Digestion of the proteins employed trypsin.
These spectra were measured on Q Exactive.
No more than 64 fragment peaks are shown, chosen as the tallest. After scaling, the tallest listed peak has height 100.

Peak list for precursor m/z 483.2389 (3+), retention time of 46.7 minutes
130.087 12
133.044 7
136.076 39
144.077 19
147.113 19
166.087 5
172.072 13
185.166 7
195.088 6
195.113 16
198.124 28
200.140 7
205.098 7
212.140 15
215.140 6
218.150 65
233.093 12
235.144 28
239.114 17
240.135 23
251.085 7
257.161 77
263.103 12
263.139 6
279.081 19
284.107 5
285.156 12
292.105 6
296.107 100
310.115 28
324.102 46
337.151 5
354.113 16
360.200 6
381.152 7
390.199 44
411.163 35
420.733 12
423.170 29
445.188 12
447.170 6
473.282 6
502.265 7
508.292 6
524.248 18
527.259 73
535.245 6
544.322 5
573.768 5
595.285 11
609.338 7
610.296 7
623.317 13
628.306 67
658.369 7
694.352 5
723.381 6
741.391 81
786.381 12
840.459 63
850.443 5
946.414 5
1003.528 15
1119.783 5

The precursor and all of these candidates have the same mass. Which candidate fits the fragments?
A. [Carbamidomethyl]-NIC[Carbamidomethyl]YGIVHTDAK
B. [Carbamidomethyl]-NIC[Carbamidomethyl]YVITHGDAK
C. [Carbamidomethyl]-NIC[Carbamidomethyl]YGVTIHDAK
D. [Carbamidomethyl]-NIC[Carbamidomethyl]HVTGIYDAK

Final answer: B, [Carbamidomethyl]-NIC[Carbamidomethyl]YVITHGDAK. Counting the matched b and y ions gives 9 for A, 13 for B, 9 for C and 7 for D.

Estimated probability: 0.90
Annotated peaks:
- C[Carbamidomethyl]Y-CO internal, 296.11
- y7, 741.39
- a2, 257.16
- y5, 527.26
- y6, 628.31
- y2, 218.15
- y8, 840.46
- C[Carbamidomethyl]Y internal, 324.10
- y4, 390.20
- Y immonium, 136.08
- THGD internal, 411.16
- C[Carbamidomethyl]YV internal, 423.17
- HGD internal, 310.12
- YV-CO internal, 235.14
- y1, 147.11
- a1, 144.08
- TH internal, 239.11
- y9, 1003.53
- b1, 172.07
- y1-NH3, 130.09
- b2, 285.16
- b3, 445.19
- y8 2+, 420.73
- y9 2+, 502.27
- y6-H2O, 610.30
- C(cam) immonium, 133.04
- HGDA internal, 381.15
- y2-H2O, 200.14
- HG internal, 195.09
- IT internal, 215.14
- y7-H2O, 723.38
- YV internal, 263.14
- y10-NH3 2+, 573.77